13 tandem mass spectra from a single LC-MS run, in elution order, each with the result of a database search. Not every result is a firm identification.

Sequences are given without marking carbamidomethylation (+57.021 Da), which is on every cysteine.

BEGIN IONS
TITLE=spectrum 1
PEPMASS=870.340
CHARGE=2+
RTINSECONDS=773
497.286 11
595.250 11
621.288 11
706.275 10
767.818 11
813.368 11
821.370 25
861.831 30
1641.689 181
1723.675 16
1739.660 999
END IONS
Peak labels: precursor-NH3++ 861.831; precursor 1739.660
Leading candidate: YEEEEEQSRS[Phospho]MSR [15%]; alternatively YEEEEEQSRSMS[Phospho]R [15%]; alternatively YEEEEEQS[Phospho]RSMSR [15%]; alternatively Y[Phospho]EEEEEQSRSMSR [10%]; alternatively something unlisted [45%]

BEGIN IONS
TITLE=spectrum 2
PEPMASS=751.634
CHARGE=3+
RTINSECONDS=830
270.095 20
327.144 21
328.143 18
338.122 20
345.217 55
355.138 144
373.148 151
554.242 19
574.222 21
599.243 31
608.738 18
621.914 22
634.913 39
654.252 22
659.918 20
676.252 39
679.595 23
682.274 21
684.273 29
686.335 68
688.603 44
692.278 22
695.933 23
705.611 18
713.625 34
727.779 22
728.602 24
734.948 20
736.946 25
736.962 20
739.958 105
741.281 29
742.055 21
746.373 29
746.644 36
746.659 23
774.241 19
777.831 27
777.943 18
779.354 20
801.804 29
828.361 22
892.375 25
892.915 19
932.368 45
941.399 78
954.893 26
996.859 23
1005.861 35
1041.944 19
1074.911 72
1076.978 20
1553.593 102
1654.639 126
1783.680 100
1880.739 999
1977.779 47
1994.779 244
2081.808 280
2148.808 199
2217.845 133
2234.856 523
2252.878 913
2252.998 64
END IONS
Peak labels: y3 345.217; y6 686.335; y12++ 676.252; y14 1553.593; y15 1654.639; y16 1783.680; y17 1880.739; y18 1994.779; y19 2081.808; b4 373.148; b6 599.243; b4-H2O 355.138; b7-H2O 682.274; precursor 2252.878
Leading candidate: NGSNPETTTSGGCHS[Phospho]PEDTPK [85%]; alternatively NGSNPETTTS[Phospho]GGCHSPEDTPK [5%]

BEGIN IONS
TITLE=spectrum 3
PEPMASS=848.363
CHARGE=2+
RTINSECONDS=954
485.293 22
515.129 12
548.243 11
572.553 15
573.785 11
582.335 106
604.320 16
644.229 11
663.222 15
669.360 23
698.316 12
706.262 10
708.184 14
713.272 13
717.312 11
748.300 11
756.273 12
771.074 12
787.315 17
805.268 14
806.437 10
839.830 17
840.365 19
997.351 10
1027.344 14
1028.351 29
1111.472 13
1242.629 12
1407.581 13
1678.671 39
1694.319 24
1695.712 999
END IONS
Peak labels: y4 485.293; y5 582.335; y6 669.360; y7 806.437; b9 1027.344; b13 1407.581; precursor 1695.712
Leading candidate: SDATNY[Phospho]ASHSPPVNR [55%]; alternatively S[Phospho]DATNYASHSPPVNR [15%]; alternatively SDATNYAS[Phospho]HSPPVNR [10%]; alternatively something unlisted [20%]

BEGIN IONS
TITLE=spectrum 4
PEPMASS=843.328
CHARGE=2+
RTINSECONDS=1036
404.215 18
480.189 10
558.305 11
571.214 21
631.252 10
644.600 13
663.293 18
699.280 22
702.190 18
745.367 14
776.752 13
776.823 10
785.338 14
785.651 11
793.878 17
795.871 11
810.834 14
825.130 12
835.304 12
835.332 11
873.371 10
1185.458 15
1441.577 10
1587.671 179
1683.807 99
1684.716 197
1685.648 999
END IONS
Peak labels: y3 404.215; y4 571.214; b5 699.280; b12-H3PO4 1441.577; precursor 1685.648
Leading candidate: GRY[Phospho]EITAEDS[Phospho]QEK [80%]; alternatively GRY[Phospho]EIT[Phospho]AEDSQEK [5%]; alternatively something unlisted [15%]

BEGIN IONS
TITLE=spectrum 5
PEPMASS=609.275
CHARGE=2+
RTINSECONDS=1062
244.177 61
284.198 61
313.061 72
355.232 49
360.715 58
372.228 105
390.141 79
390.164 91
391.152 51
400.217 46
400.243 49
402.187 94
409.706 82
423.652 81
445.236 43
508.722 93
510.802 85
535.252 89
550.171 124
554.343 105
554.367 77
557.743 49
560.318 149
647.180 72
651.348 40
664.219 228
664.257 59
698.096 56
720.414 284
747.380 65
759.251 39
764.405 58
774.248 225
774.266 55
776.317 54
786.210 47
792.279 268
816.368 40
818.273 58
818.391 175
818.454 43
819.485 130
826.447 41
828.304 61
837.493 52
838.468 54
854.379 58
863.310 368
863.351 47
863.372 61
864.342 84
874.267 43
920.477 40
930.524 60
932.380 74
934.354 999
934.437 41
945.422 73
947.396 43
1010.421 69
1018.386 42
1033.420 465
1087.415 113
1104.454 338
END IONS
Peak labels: y2 390.141; y3 550.171; y4 664.219; y5 792.279; y6 863.310; y7 934.354; y8 1033.420; y9 1104.454; b3 284.198; b4 355.232; y4-NH3 647.180; y6-NH3++ 423.652; y9-NH3 1087.415; b7-NH3 651.348
Leading candidate: IAVAAQNCY[Phospho]K [99%]

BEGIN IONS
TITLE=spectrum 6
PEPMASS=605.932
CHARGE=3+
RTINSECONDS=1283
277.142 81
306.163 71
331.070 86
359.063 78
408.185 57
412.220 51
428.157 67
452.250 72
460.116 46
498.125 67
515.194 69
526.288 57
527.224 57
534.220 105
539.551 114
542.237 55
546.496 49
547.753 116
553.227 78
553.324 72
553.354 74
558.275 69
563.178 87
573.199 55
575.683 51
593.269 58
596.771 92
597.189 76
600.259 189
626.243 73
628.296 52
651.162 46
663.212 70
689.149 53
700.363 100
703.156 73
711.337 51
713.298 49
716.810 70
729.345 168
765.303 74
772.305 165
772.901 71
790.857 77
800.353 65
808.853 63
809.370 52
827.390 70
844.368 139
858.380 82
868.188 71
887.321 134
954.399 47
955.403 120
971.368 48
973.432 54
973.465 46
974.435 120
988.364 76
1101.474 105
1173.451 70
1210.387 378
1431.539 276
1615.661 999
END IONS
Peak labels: y5 628.296; y6 729.345; y7 844.368; y9 1101.474; y11 1431.539; y13 1615.661; y6-H2O 711.337; y8-NH3 955.403; y9-H2O++ 542.237; b8-H2O 954.399; precursor-NH3+++ 600.259; internal AIY[Phospho] 428.157; internal VAIY[Phospho] 527.224; internal IY[Phospho]SE 573.199
Leading candidate: TVAIY[Phospho]SEQDTGQMHR [80%]; alternatively TVAIYS[Phospho]EQDTGQMHR [5%]; alternatively something unlisted [15%]

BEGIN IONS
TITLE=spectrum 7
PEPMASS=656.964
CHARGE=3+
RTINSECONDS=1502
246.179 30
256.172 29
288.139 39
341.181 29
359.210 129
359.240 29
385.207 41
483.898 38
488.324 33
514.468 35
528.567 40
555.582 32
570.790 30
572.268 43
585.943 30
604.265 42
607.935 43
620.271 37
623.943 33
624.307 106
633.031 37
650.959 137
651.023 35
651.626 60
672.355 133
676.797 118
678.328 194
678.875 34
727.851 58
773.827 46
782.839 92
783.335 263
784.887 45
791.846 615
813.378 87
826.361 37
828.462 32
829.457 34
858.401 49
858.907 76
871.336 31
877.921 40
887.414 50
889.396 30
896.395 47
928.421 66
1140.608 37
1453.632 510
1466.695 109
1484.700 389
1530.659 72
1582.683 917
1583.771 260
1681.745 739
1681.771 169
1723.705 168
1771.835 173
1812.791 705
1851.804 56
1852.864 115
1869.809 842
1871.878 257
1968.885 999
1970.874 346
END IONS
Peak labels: y2 246.179; y6 672.355; y7 828.462; y11++ 676.797; y12 1453.632; y13 1582.683; y13++ 791.846; y14 1681.745; y15 1812.791; y16 1869.809; y16+++ 623.943; b3 288.139; b15 1723.705; y10-H3PO4++ 570.790; y12-H3PO4++ 678.328; y13-H3PO4 1484.700; y13-H2O++ 782.839; y13-NH3++ 783.335; y14-H3PO4 1583.771; y16-H3PO4 1771.835; y16-H2O 1851.804; b9-H3PO4 928.421; b15-H3PO4++ 813.378; precursor-H3PO4+++ 624.307; precursor-H2O+++ 650.959; precursor 1968.885
Leading candidate: VGMVETNS[Phospho]QDRPVDDVK [99%]

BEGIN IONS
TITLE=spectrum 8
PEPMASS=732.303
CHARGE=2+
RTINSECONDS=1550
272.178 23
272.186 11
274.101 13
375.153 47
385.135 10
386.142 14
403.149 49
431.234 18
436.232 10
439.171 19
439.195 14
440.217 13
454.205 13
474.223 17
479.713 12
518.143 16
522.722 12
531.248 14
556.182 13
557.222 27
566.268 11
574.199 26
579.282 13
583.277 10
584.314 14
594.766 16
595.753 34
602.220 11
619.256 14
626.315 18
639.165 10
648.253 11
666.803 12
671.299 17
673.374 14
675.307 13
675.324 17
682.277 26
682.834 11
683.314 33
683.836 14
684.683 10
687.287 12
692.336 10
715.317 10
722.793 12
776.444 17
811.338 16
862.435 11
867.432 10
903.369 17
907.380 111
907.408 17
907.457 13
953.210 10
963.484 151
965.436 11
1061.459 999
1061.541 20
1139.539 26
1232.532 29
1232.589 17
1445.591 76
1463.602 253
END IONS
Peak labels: y3 439.171; y5 682.277; y7 907.380; y9 1061.459; y10++ 595.753; b3 274.101; b4 403.149; b6 557.222; y9-H3PO4 963.484; y9-NH3++ 522.722; b4-H2O 385.135; a4 375.153; precursor-H3PO4++ 683.314; precursor 1463.602
Leading candidate: TDGEPGPQGWS[Phospho]PR [90%]

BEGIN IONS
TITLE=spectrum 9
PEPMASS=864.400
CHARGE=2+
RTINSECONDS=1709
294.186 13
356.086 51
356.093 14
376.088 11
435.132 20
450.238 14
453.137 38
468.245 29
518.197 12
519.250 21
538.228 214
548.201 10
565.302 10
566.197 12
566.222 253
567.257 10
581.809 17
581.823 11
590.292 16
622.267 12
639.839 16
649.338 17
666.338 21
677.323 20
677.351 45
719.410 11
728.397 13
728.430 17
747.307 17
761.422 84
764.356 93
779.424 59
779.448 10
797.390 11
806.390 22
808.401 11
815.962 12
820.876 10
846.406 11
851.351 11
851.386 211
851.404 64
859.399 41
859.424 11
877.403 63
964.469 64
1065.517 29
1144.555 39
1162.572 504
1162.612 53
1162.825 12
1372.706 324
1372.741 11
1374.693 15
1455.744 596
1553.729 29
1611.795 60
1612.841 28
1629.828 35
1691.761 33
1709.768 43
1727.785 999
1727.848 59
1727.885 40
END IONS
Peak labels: y4 519.250; y5 590.292; y6 677.323; y7 764.356; y8 851.386; y9 964.469; y10 1065.517; y11 1162.572; y13 1372.706; y14 1553.729; y15++ 820.876; b3 356.086; b4 453.137; b5 566.222; b8 877.403; y11-H2O 1144.555; y14-H3PO4 1455.744; b4-H2O 435.132; b5-H3PO4 468.245; b6-H3PO4 565.302; b7-H3PO4 666.338; b8-H3PO4 779.424; b8-H2O 859.399; a5 538.228; precursor 1727.785
Leading candidate: SST[Phospho]PLPTISSSAENTR [70%]; alternatively SS[Phospho]TPLPTISSSAENTR [15%]; alternatively S[Phospho]STPLPTISSSAENTR [10%]

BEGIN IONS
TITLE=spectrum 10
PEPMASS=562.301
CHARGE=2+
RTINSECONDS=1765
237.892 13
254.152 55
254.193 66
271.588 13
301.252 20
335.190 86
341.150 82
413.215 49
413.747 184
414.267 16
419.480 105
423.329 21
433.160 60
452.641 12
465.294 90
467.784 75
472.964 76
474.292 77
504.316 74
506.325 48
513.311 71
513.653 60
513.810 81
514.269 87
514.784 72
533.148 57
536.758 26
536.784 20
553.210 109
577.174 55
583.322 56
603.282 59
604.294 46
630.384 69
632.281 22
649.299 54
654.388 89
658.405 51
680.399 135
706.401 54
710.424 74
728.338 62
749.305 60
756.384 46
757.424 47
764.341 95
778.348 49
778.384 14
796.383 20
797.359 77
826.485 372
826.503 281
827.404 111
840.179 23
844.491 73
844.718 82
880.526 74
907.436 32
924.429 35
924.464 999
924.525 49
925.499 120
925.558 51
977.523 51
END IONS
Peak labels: y4 504.316; y6 728.338; y7 827.404; y8 924.464; y8-H3PO4 826.485; y8-NH3 907.436; y8-H3PO4++ 413.747; precursor-H3PO4++ 513.311; internal PVG 254.152; precursor-H3PO4++ 13C 513.810
Leading candidate: AKPVGS[Phospho]PLFK [90%]

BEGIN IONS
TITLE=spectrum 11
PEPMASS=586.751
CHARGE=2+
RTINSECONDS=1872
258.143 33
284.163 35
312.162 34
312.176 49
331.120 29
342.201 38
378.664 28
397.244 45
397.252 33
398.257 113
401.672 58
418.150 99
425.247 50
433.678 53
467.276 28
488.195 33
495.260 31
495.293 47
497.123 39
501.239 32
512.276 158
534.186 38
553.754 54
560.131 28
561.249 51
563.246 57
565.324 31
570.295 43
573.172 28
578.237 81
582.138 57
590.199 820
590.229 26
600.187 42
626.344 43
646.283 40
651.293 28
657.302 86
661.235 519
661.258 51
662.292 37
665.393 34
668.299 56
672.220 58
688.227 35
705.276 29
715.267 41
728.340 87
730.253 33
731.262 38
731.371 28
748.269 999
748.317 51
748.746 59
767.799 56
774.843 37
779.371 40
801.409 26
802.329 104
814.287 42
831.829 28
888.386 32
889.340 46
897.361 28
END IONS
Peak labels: y2 418.150; y4 590.199; y5 661.235; y5++ 331.120; y6 748.269; b4 425.247; b5 512.276; y4-NH3 573.172; y6-H2O 730.253; a3 284.163; a4 397.244; precursor-NH3++ 578.237
Leading candidate: [Gln->pyro-Glu]-QSLISAGDY[Phospho]R [90%]

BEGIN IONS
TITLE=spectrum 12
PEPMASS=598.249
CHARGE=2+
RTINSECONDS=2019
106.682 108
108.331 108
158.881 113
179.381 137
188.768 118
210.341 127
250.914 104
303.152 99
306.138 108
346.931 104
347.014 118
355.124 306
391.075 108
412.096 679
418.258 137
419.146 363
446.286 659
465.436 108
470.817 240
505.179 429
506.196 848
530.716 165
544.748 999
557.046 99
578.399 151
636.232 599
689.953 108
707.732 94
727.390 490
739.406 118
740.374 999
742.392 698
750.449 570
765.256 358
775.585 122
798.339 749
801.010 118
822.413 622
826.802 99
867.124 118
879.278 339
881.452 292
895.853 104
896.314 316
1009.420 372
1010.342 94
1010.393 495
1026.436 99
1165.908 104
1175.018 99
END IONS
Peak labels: y3 505.179; y4 636.232; y5 765.256; y6 896.314; y6-NH3 879.278
Leading candidate: SVLMEMSY[Phospho]R [90%]

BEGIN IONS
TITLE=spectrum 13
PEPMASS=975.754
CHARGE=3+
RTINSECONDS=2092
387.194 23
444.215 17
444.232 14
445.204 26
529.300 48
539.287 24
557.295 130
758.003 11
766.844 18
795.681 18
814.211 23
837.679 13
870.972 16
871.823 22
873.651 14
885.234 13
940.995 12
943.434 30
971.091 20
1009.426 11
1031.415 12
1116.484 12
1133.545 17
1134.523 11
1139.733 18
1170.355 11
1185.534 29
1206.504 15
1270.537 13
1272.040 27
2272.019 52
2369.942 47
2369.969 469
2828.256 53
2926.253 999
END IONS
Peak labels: b10++ 557.295; b19 2369.969; b19-H3PO4 2272.019
Leading candidate: NVDLNSITKQTLY[Phospho]TMEDS[Phospho]RDEHR [15%]; alternatively NVDLNSITKQT[Phospho]LY[Phospho]TMEDSRDEHR [5%]; alternatively NVDLNSITKQTLY[Phospho]T[Phospho]MEDSRDEHR [5%]; alternatively NVDLNS[Phospho]ITKQTLY[Phospho]TMEDSRDEHR [5%]; alternatively something unlisted [70%]

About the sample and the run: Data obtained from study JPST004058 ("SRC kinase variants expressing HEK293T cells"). The sample was obtained from Homo sapiens. Sample details: strain: HEK293T; material: cell lysate; extract: TiO2 phosphopeptide enrichment. The proteins underwent trypsin digestion.